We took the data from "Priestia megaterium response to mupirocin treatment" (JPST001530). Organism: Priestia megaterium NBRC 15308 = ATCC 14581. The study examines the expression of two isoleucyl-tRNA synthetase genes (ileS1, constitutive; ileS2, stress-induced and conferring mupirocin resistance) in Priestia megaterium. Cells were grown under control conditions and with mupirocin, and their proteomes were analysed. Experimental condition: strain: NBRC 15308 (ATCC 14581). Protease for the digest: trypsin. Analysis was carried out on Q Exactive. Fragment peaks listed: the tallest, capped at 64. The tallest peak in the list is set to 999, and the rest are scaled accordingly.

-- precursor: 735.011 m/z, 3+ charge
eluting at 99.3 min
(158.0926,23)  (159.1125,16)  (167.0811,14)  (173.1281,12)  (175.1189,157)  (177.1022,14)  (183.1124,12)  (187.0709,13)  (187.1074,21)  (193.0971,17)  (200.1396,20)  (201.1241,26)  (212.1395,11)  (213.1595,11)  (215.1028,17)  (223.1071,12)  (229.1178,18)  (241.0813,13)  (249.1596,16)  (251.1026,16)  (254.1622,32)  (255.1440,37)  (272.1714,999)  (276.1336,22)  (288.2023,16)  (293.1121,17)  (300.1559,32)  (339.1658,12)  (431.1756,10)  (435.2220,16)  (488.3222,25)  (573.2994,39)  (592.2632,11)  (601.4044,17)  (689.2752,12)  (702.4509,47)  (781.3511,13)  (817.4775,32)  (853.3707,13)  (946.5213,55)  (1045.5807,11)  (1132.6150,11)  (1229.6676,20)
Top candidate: ADLYENFTDVDAIYSVDPR
Assignment confidence: 90%
Alternative assignments: none
Molecular formula: C98H143N23O35; Calculated monoisotopic mass: 2202.0117 Da; Explained intensity: 78%; Protein: Aspartokinase (BG04_4442, A0A0B6AJH7); Location: 212-230; Species: Priestia megaterium; Measured neutral mass: 2202.011 Da; Residues whose order the peaks leave open: A1-D2, Y4-E5, N6-F7, T8-Y14, S15-D17
Fragment matches: 175.1189 = y1 | 272.1714 = y2 | 573.2994 = y5 | 187.0709 = b2 | 300.1559 = b3 | 592.2632 = b5 | 853.3707 = b7 | 158.0926 = y1-NH3 | 254.1622 = y2-H2O | 255.1440 = y2-NH3 | 689.2752 = b6-NH3 | 159.1125 = internal SV-CO | 187.1074 = internal SV | 201.1241 = internal DL-CO | 215.1028 = internal DV | 223.1071 = internal YS-CO | 229.1178 = internal DL | 251.1026 = internal YS | 293.1121 = internal YE | 431.1756 = internal TDVD | 435.2220 = internal AIYS
Probable second peptide in the scan: FQQVLVEEPSVEDTISILR, 3+, precursor 734.73. Ions: 276.1336 = b2 | 288.2023 = y2 | 488.3222 = y4 | 601.4044 = y5 | 702.4509 = y6 | 817.4775 = y7 | 946.5213 = y8 | 1132.6150 = y10 | 1229.6676 = y11